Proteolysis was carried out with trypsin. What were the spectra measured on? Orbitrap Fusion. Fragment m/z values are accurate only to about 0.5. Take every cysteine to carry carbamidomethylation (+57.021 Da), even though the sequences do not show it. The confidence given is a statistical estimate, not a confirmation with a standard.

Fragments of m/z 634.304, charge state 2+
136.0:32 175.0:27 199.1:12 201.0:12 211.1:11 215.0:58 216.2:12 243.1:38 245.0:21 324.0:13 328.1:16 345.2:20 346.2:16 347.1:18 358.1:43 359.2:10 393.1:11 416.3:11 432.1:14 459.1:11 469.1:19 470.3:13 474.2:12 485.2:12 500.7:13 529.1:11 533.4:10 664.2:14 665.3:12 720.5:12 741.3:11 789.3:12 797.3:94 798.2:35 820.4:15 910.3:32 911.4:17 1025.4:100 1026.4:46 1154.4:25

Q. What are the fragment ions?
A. 175.0 -> y1; 345.2 -> y3; 474.2 -> y4; 797.3 -> y6; 910.3 -> y7; 1025.4 -> y8; 1154.4 -> y9; 243.1 -> b2; 358.1 -> b3; 328.1 -> y3-17; 215.0 -> a2; 136.0 -> Y immonium; 359.2 -> b3 iso1; 798.2 -> y6 iso1; 911.4 -> y7 iso1; 1026.4 -> y8 iso1

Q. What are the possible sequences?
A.
- LEDIYCEGIR: very high

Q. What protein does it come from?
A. Homoserine dehydrogenase (Tery_4567, Q10W31), residues 217 to 226.